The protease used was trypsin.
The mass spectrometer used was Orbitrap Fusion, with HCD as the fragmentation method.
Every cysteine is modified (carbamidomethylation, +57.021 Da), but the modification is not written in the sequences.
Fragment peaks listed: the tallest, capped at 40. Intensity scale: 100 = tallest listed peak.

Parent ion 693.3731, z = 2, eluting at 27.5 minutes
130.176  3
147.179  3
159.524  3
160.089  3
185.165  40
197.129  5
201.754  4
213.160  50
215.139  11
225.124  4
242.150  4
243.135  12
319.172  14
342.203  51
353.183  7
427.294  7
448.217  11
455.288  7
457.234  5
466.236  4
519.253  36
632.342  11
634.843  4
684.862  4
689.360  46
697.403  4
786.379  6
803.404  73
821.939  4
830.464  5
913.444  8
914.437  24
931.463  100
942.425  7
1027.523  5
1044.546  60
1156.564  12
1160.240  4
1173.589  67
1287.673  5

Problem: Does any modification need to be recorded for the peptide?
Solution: No, there is none to report.

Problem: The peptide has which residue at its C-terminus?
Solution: The residue is arginine (R).

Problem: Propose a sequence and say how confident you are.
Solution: VLEIQNGIAEGSR
Match probability: 99%

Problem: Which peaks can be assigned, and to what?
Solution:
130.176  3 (unknown)
147.179  3 (unknown)
159.524  3 (unknown)
160.089  3 (unknown)
185.165  40 (a2)
197.129  5 (unknown)
201.754  4 (unknown)
213.160  50 (b2)
215.139  11 (internal-LE-CO)
225.124  4 (internal-LE-H2O)
242.150  4 (internal-IQ)
243.135  12 (internal-LE)
319.172  14 (y3)
342.203  51 (b3)
353.183  7 (unknown)
427.294  7 (a4)
448.217  11 (y4)
455.288  7 (b4)
457.234  5 (y9-H2O++)
466.236  4 (y9++)
519.253  36 (y5)
632.342  11 (y6)
634.843  4 (unknown)
684.862  4 (prec-NH3++)
689.360  46 (y7)
697.403  4 (unknown)
786.379  6 (y8-NH3)
803.404  73 (y8)
821.939  4 (unknown)
830.464  5 (unknown)
913.444  8 (y9-H2O)
914.437  24 (y9-NH3)
931.463  100 (y9)
942.425  7 (unknown)
1027.523  5 (y10-NH3)
1044.546  60 (y10)
1156.564  12 (y11-NH3)
1160.240  4 (unknown)
1173.589  67 (y11)
1287.673  5 (unknown)

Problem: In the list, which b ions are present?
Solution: b2, b3 and b4.

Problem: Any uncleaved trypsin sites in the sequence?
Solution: Missed sites: 0.